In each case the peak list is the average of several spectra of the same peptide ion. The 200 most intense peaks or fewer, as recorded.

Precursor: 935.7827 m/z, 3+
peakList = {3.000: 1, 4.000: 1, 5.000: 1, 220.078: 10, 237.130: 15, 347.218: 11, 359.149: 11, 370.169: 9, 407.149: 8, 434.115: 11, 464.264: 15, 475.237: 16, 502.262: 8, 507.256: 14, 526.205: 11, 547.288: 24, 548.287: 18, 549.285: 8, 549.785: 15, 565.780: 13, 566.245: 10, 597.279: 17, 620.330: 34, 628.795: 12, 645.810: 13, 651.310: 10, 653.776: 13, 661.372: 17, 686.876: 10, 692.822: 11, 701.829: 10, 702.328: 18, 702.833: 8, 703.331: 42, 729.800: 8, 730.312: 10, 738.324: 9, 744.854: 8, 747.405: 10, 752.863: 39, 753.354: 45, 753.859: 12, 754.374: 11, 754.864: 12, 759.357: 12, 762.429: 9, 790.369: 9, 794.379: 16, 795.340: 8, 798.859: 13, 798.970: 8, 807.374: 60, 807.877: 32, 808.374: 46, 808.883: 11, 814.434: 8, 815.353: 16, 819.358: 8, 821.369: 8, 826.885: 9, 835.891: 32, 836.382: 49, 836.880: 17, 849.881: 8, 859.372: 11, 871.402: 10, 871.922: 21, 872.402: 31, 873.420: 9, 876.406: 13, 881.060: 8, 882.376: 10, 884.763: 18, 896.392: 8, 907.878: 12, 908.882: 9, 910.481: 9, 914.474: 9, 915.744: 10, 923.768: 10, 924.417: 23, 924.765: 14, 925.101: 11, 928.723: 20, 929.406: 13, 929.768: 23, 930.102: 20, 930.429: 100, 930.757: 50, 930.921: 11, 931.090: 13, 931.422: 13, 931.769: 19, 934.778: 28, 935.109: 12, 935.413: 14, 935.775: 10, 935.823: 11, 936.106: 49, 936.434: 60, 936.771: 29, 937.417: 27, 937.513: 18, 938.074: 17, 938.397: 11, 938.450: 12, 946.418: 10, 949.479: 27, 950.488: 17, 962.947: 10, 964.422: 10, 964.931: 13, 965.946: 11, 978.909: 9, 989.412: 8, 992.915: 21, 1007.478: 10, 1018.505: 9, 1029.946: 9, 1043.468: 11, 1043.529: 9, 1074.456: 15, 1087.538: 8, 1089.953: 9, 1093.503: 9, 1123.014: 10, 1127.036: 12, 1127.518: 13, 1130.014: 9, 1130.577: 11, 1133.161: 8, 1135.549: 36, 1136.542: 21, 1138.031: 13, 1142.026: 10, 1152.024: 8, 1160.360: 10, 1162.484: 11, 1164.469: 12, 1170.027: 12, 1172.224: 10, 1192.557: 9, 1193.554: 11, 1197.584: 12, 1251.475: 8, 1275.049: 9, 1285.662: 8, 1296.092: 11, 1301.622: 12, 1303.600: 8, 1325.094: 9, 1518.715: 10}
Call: HVGPGVLSMAN[Deamidated]AGPNTN[Deamidated]GSQFFIC[Carbamidomethyl]TVK
Assignment confidence: about even
Lower-ranked matches: HVGPGVLSMAN[Deamidated]AGPNTNGSQ[Deamidated]FFIC[Carbamidomethyl]TVK (about even)
Assigned peaks (first sequence): y3 (347.218) | y4 (507.256) | y5 (620.330) | y7 (914.474) | y11 (1301.622) | y11(2+) (651.310) | y12(2+) (701.829) | y14(2+) (807.374) | y15(2+) (835.891) | y16(2+) (871.402) | y18(2+) (964.422) | y19(2+) (1029.946) | y21(2+) (1130.014) | b2 (237.130) | b6 (547.288) | b8 (747.405) | b10 (949.479) | b10(2+) (475.237) | b12 (1135.549) | b13 (1192.557) | b15(2+) (702.328) | b16(2+) (752.863) | b19(2+) (882.376) | b20(2+) (946.418) | b22(2+) (1093.503) | y12-H2O(2+) (692.822) | y14-NH3(2+) (798.859) | y15-H2O(2+) (826.885) | b19-H2O(2+) (873.420) | b20-H2O(2+) (937.417) | precursor-H2O(3+) (929.768) | precursor(3+) (935.775) | internal GPNT (370.169) | b6 isotope (548.287) | b6 2nd isotope (549.285) | b15(2+) isotope (702.833) | b16(2+) isotope (753.354) | b16(2+) 2nd isotope (753.859) | y14(2+) isotope (807.877) | y14(2+) 2nd isotope (808.374) | y14(2+) 3rd isotope (808.883) | y15(2+) isotope (836.382) | y15(2+) 2nd isotope (836.880) | precursor-H2O(3+) isotope (930.102) | b10 isotope (950.488) | y18(2+) isotope (964.931) | b12 isotope (1136.542) | b13 isotope (1193.554)

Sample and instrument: The specimen is from Zea mays. The peptide ions were fragmented by CID.